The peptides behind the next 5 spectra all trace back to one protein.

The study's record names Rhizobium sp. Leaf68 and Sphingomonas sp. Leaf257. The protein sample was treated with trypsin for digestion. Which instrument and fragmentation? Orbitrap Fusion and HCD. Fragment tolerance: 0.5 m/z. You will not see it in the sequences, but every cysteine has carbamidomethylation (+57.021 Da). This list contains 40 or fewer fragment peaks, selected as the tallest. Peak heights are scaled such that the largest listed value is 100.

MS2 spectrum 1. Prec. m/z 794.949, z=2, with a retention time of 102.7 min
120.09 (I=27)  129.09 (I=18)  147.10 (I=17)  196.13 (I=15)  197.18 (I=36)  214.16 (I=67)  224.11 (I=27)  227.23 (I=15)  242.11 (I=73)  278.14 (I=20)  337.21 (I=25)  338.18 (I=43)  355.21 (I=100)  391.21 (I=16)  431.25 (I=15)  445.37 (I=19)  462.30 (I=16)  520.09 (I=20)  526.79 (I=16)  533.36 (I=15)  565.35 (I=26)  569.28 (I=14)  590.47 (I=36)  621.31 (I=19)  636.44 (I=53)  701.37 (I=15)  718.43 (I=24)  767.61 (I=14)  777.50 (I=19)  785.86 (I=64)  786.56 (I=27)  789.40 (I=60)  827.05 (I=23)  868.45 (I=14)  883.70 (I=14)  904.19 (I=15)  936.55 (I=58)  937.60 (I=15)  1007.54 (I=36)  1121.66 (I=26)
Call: QLLLNAFAQGAALMK (99%)
Matched peaks:
| m/z | ion |
|---|---|
| 120.09 | imm. F |
| 129.09 | y1-H2O |
| 147.10 | y1 |
| 214.16 | a2 |
| 224.11 | b2-H2O |
| 242.11 | b2 |
| 278.14 | y2 |
| 337.21 | b3-H2O |
| 338.18 | b3-NH3 |
| 355.21 | b3 |
| 391.21 | y3 |
| 462.30 | y4 |
| 533.36 | y5 |
| 565.35 | b5-NH3 |
| 590.47 | y6 |
| 636.44 | b6-NH3 |
| 701.37 | y7-NH3 |
| 718.43 | y7 |
| 785.86 | precursor-H2O^2 |
| 789.40 | y8 |
| 936.55 | y9 |
| 937.60 | y9+i |
| 1007.54 | y10 |
| 1121.66 | y11 |

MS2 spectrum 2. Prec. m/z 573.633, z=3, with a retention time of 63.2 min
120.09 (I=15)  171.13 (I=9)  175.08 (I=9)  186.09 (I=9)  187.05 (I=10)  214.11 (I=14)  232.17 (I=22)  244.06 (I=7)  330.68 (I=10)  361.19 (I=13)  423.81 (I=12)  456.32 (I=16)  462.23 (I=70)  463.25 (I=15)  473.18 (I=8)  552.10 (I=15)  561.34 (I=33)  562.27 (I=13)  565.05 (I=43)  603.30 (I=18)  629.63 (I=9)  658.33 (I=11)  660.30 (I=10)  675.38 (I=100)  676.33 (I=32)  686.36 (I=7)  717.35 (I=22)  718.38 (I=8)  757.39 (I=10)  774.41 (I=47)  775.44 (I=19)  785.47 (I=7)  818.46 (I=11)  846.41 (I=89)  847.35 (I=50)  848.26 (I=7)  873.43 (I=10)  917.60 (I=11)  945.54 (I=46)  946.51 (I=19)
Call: RDALFGGEVVNVTEGR (99%)
Matched peaks:
| m/z | ion |
|---|---|
| 120.09 | imm. F |
| 175.08 | y1 |
| 214.11 | y2-H2O |
| 232.17 | y2 |
| 244.06 | a2 |
| 330.68 | b6^2 |
| 361.19 | y3 |
| 423.81 | b8^2 |
| 456.32 | b4 |
| 462.23 | y4 |
| 463.25 | y4+i |
| 473.18 | b9^2 |
| 561.34 | y5 |
| 562.27 | y5+i |
| 603.30 | b5 |
| 629.63 | b12^2 |
| 658.33 | y6-NH3 |
| 660.30 | b6 |
| 675.38 | y6 |
| 676.33 | y6+i |
| 717.35 | b7 |
| 718.38 | b7+i |
| 757.39 | y7-NH3 |
| 774.41 | y7 |
| 775.44 | y7+i |
| 846.41 | b8 |
| 847.35 | b8+i |
| 873.43 | y8 |
| 945.54 | b9 |
| 946.51 | b9+i |

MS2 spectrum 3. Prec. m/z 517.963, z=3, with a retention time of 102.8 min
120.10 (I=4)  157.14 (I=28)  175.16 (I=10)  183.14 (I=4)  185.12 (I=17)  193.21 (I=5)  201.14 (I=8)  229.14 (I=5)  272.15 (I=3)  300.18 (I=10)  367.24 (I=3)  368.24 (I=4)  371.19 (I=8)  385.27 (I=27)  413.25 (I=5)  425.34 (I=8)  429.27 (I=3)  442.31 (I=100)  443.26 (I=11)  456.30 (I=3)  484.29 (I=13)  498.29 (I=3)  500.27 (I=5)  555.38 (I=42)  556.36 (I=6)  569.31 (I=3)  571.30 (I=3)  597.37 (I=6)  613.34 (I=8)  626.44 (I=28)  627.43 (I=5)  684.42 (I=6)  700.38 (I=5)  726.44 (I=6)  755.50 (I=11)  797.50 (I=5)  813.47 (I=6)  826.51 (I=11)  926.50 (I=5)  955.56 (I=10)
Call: ALIDAIEAEALGPIR (99%)
Matched peaks:
| m/z | ion |
|---|---|
| 157.14 | a2 or y1-H2O |
| 175.16 | y1 |
| 185.12 | b2 |
| 193.21 | y3^2 |
| 367.24 | y3-H2O |
| 368.24 | y3-NH3 |
| 385.27 | y3 |
| 413.25 | b4 |
| 425.34 | y4-NH3 |
| 442.31 | y4 |
| 443.26 | y4+i |
| 456.30 | a5 |
| 484.29 | b5 |
| 555.38 | y5 |
| 556.36 | y5+i |
| 597.37 | b6 |
| 626.44 | y6 |
| 627.43 | y6+i |
| 684.42 | y13^2 |
| 726.44 | b7 |
| 755.50 | y7 |
| 797.50 | b8 |
| 826.51 | y8 |
| 926.50 | b9 |
| 955.56 | y9 |

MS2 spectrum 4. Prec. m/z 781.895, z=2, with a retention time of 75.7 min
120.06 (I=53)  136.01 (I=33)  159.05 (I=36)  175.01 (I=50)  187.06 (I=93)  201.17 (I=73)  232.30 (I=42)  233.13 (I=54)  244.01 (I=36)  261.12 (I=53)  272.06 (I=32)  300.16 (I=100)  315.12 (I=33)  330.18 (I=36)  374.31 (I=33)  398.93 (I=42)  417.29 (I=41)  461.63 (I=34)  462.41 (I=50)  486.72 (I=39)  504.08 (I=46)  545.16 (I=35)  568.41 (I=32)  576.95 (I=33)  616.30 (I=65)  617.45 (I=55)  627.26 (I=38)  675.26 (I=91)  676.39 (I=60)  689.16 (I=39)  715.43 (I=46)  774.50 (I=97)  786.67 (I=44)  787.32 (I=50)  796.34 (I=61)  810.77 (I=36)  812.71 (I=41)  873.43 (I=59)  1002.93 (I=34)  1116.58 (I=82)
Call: DALFGGEVVNVTEGR (99%)
Matched peaks:
| m/z | ion |
|---|---|
| 120.06 | imm. F |
| 159.05 | a2 |
| 175.01 | y1 |
| 187.06 | b2 |
| 232.30 | y2 |
| 272.06 | a3 |
| 300.16 | b3 |
| 462.41 | y4 |
| 504.08 | b5 |
| 675.26 | y6 |
| 689.16 | y13^2 |
| 774.50 | y7 |
| 873.43 | y8 |
| 1116.58 | y11 |

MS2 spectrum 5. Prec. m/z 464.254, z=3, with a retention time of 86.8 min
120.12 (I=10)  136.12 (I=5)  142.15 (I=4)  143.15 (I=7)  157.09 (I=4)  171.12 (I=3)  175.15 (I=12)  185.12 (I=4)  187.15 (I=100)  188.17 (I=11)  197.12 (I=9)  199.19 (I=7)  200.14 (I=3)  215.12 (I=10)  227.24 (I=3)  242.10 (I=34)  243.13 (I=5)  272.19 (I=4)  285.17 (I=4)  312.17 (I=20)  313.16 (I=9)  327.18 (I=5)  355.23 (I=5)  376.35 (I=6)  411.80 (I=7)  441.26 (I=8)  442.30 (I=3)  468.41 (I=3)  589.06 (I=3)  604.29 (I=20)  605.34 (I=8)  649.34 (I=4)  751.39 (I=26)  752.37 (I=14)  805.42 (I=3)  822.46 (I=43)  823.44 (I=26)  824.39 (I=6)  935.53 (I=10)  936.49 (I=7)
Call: TLGALIAFYEHR (99%)
Matched peaks:
| m/z | ion |
|---|---|
| 120.12 | imm. F |
| 136.12 | imm. Y |
| 175.15 | y1 |
| 187.15 | a2 |
| 197.12 | b2-H2O |
| 215.12 | b2 |
| 272.19 | b3 |
| 285.17 | b6^2 |
| 312.17 | y2 |
| 376.35 | y5^2 |
| 411.80 | y6^2 |
| 441.26 | y3 |
| 442.30 | y3+i |
| 468.41 | y7^2 |
| 589.06 | y10^2 |
| 604.29 | y4 |
| 605.34 | y4+i |
| 751.39 | y5 |
| 752.37 | y5+i |
| 805.42 | y6-NH3 |
| 822.46 | y6 |
| 823.44 | y6+i |
| 935.53 | y7 |
| 936.49 | y7+i |

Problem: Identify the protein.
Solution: Glucose-6-phosphate isomerase (pgi, A0A7Y7QVG8, Sphingomonas sanguinis).

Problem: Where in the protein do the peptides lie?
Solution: RDALFGGEVVNVTEGR (67-82), DALFGGEVVNVTEGR (68-82), ALIDAIEAEALGPIR (110-124), QLLLNAFAQGAALMK (394-408), TLGALIAFYEHR (437-448).

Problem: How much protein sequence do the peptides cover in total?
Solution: 58/497 residues (12%).